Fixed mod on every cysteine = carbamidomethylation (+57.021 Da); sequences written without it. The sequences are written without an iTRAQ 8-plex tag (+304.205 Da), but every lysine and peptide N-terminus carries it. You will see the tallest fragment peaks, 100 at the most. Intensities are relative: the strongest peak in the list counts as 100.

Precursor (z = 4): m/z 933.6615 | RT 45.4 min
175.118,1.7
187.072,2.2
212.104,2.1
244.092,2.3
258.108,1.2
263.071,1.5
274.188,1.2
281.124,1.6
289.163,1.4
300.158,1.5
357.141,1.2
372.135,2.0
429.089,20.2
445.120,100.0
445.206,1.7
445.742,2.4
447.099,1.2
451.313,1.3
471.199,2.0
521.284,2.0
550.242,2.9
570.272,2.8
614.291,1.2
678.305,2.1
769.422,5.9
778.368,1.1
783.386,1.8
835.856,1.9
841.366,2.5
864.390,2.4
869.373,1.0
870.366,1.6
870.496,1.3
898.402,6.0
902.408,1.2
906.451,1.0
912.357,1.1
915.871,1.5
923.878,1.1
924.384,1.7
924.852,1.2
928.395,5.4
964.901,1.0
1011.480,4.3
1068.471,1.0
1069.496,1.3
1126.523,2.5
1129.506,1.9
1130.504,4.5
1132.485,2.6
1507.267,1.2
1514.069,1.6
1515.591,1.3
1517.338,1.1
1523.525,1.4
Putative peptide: SEFDDIDM(+15.99)SNPNCVVIADAGEGFSYQNM(+15.99)NR (probable, 90%)
Modified residues: oxidation on M8 and oxidation on M28
Molecular formula: C148[13C]7H235N42[15N]O58S3
Monoisotopic mass: 3730.6128 Da
Error: +1.1 ppm
Share of listed intensity explained: 18%
Backbone bonds with an ion: 12 of 29
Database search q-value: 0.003
Residues whose order the peaks leave open: S1-E2, F3-D4, I6-D7, M8-N10, P11-E21, G22-F23, N27-M28
Matched peaks: y1 = 175.118, y2 = 289.163, y4 = 550.242, y5 = 678.305, y6 = 841.366, y7 = 928.395, y9 = 1132.485, y20++ = 1129.506, b2 = 521.284, b4 = 783.386, b5 = 898.402, b7 = 1126.523, y7-CH4SO = 864.390, y8-CH4SO = 1011.480, y15-H2O++ = 835.856

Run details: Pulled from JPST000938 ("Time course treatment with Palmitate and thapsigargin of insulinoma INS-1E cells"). Organism(s): Rattus rattus. Sample conditions: material: INS-1E insulinoma cells; strain: INS-1E. The protease used was trypsin. The peptide ions were fragmented by HCD; the mass spectrometer was LTQ Orbitrap Velos.